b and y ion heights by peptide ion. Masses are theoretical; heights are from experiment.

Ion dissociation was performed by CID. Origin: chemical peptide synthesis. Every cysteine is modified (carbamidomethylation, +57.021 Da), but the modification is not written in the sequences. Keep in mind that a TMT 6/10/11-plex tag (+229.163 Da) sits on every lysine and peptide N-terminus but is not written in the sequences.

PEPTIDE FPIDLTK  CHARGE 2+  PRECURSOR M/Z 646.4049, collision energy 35
376.276|180 <y1+>
377.239|480 <b1+>
458.289|40 <y6++>
474.291|30 <b2+>
477.323|90 <y2+>
587.375|60 <b3+>
590.407|679 <y3+>
702.402|519 <b4+>
705.434|120 <y4+>
815.486|40 <b5+>
818.518|40 <y5+>
915.571|999 <y6+>
916.534|400 <b6+>

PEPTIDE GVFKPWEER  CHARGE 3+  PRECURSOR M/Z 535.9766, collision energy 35
175.119|70 <y1+>
287.192|40 <b1+>
304.162|360 <y2+>
358.672|10 <y5++>
386.260|30 <b2+>
445.797|260 <b4++>
587.363|100 <b6++>
610.835|20 <y7++>
651.884|999 <b7++>
660.369|20 <y8++>
716.336|320 <y5+>

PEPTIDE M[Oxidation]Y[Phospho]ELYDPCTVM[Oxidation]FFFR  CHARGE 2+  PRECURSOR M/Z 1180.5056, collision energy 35
377.206|10 <b1+>
616.324|20 <y4+>
749.278|20 <b3+>
763.360|20 <y5+>
862.428|40 <y6+>
963.476|20 <y7+>
992.406|10 <y14++>
1025.425|90 <b5+>
1123.506|160 <y8+>
1140.452|999 <b6+>
1220.559|709 <y9+>
1335.586|50 <y10+>
1397.536|10 <b8+>
1498.649|20 <y11+>
1597.652|10 <b10+>
1611.733|20 <y12+>
1740.776|10 <y13+>

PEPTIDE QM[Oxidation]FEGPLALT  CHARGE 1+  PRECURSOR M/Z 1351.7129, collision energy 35
505.264|30 <b2+>
652.333|60 <b3+>
781.375|300 <b4+>
838.397|150 <b5+>
935.449|10 <b6+>
994.491|20 <y9+>
1048.533|260 <b7+>
1119.571|669 <b8+>
1232.655|999 <b9+>

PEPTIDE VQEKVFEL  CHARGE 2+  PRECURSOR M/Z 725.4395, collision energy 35
329.239|100 <b1+>
457.297|60 <b2+>
472.302|210 <b4++>
497.295|20 <y6++>
507.281|40 <y4+>
521.837|350 <b5++>
561.324|10 <y7++>
586.340|150 <b3+>
595.371|509 <b6++>
659.892|999 <b7++>
864.539|140 <y5+>
943.598|20 <b4+>
993.582|60 <y6+>
1042.666|20 <b5+>
1121.640|170 <y7+>

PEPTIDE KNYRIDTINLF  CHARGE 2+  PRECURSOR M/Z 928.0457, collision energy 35
567.363|40 <b5++>
587.428|30 <b1+>
624.877|999 <b6++>
675.401|100 <b7++>
701.471|50 <b2+>
731.943|130 <b8++>
788.964|799 <b9++>
845.506|470 <b10++>
864.534|50 <b3+>
991.557|20 <y8+>
1020.635|20 <b4+>
1133.719|10 <b5+>
1154.620|20 <y9+>
1248.746|50 <b6+>
1268.663|50 <y10+>
1349.794|10 <b7+>
1462.878|20 <b8+>

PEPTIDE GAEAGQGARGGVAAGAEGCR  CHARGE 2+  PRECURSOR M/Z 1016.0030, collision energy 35
287.192|48 <b1+>
358.229|16 <b2+>
392.171|354 <y3+>
487.271|226 <b3+>
502.733|48 <y11++>
558.308|145 <b4+>
580.783|32 <y12++>
615.330|48 <b5+>
616.302|16 <y13++>
644.812|16 <y14++>
649.272|177 <y6+>
656.352|32 <b13++>
691.871|129 <b14++>
720.309|48 <y7+>
737.352|145 <y16++>
743.389|113 <b6+>
755.900|32 <b16++>
772.871|999 <y17++>
791.346|81 <y8+>
800.410|145 <b7+>
820.421|258 <b17++>
837.392|64 <y18++>
848.932|81 <b18++>
871.447|177 <b8+>
872.911|32 <y19++>
890.415|81 <y9+>
928.947|403 <b19++>
947.436|113 <y10+>
1004.458|129 <y11+>
1027.548|177 <b9+>
1084.570|32 <b10+>
1141.591|32 <b11+>
1160.559|32 <y12+>
1240.660|177 <b12+>
1311.697|97 <b13+>
1382.734|97 <b14+>
1416.676|32 <y15+>
1439.755|16 <b15+>
1473.698|16 <y16+>
1510.792|113 <b16+>
1544.735|81 <y17+>
1639.835|870 <b17+>
1673.777|32 <y18+>
1696.856|16 <b18+>
1856.887|81 <b19+>

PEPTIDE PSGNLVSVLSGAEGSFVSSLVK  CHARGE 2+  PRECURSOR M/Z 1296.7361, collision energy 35
376.276|260 <y1+>
414.255|70 <b2+>
471.276|60 <b3+>
475.344|280 <y2+>
585.319|420 <b4+>
588.428|170 <y3+>
675.460|250 <y4+>
698.403|609 <b5+>
705.396|50 <y12++>
762.492|430 <y5+>
797.472|999 <b6+>
854.988|80 <y15++>
861.561|230 <y6+>
884.504|529 <b7+>
898.504|40 <y16++>
948.038|30 <y17++>
983.572|599 <b8+>
1004.580|40 <y18++>
1008.629|240 <y7+>
1061.601|20 <y19++>
1095.661|120 <y8+>
1096.656|849 <b9+>
1133.628|20 <y21++>
1152.683|669 <y9+>
1183.688|539 <b10+>
1240.710|220 <b11+>
1281.725|300 <y10+>
1311.747|190 <b12+>
1352.762|190 <y11+>
1409.784|420 <y12+>
1440.790|579 <b13+>
1496.816|719 <y13+>
1497.811|749 <b14+>
1584.843|140 <b15+>
1609.900|819 <y14+>
1708.968|250 <y15+>
1731.911|130 <b16+>
1796.000|739 <y16+>
1830.980|70 <b17+>
1895.069|130 <y17+>
1918.012|30 <b18+>